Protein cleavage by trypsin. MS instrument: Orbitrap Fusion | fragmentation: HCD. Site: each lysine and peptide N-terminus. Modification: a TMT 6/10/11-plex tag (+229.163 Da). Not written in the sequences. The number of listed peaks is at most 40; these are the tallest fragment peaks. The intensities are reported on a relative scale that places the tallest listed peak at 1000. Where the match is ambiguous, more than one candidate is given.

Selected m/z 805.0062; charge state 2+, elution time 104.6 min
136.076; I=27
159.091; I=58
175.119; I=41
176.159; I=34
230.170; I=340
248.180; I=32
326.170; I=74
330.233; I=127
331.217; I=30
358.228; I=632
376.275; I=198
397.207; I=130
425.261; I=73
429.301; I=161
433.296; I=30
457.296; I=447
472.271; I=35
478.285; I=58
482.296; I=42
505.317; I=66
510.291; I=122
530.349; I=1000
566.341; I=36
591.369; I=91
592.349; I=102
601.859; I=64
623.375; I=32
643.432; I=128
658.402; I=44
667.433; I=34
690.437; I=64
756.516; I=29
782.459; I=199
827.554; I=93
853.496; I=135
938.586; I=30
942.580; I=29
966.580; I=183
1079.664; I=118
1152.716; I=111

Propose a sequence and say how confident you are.
QVPIDALIPGK [99%]

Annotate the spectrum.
{"whole tag": 230.170, "internal PID": 326.170, "a1": 330.233, "b1": 358.228, "y1": 376.275, "internal PIDA": 397.207, "a2": 429.301, "y2": 433.296, "b2": 457.296, "internal PIDAL": 510.291, "y3": 530.349, "internal PIDALI": 623.375, "y4": 643.432, "b4": 667.433, "y5": 756.516, "b5": 782.459, "y6": 827.554, "b6": 853.496, "a7": 938.586, "y7": 942.580, "b7": 966.580, "b8": 1079.664, "y9": 1152.716}

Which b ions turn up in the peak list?
b1, b2, b4, b5, b6, b7 and b8.